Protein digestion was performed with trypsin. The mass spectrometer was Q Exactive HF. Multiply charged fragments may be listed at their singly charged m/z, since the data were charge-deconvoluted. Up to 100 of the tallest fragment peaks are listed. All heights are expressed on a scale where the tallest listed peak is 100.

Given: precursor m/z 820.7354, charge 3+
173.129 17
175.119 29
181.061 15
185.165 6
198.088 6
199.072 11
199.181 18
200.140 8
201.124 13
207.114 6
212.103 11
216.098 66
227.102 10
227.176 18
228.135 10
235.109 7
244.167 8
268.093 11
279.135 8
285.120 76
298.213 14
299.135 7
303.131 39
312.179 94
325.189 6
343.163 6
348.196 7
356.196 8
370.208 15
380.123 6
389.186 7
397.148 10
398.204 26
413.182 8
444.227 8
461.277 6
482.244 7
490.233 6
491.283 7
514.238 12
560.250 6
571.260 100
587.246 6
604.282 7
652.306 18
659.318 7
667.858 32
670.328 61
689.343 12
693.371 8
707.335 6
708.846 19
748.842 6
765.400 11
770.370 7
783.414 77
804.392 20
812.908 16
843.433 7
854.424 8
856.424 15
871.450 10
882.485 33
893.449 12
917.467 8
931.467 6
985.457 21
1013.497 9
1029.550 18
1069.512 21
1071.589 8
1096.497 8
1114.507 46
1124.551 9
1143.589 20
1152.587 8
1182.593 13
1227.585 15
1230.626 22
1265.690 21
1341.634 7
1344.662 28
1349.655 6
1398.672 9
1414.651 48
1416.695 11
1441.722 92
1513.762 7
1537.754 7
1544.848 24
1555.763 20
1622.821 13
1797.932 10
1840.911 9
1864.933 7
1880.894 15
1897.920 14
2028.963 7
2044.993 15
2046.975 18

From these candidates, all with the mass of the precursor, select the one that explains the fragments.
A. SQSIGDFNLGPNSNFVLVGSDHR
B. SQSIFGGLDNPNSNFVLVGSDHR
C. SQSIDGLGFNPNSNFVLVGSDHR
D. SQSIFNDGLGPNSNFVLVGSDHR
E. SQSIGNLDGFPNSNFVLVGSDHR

SQSIFGGLDNPNSNFVLVGSDHR, option B.

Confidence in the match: 0.99
Fragment annotation: {"173.129": "internal SI-CO", "175.119": "y1", "198.088": "b2-H2O", "199.072": "b2-NH3", "201.124": "internal SI", "212.103": "internal NP", "216.098": "b2", "228.135": "internal GGL", "285.120": "b3-H2O", "299.135": "internal PNS", "303.131": "b3", "312.179": "y2", "343.163": "internal LDN", "397.148": "internal GSDH", "398.204": "b4-H2O", "413.182": "internal NPNS", "514.238": "y4", "560.250": "internal PNSNF", "571.260": "y5", "659.318": "b7-H2O", "670.328": "y6", "765.400": "y7-H2O", "783.414": "y7", "882.485": "y8", "1029.550": "y9", "1143.589": "y10", "1230.626": "y11", "1344.662": "y12", "1441.722": "y13", "1537.754": "y14-H2O", "1555.763": "y14", "1840.911": "y17", "1880.894": "y18-NH3", "1897.920": "y18", "2044.993": "y19"}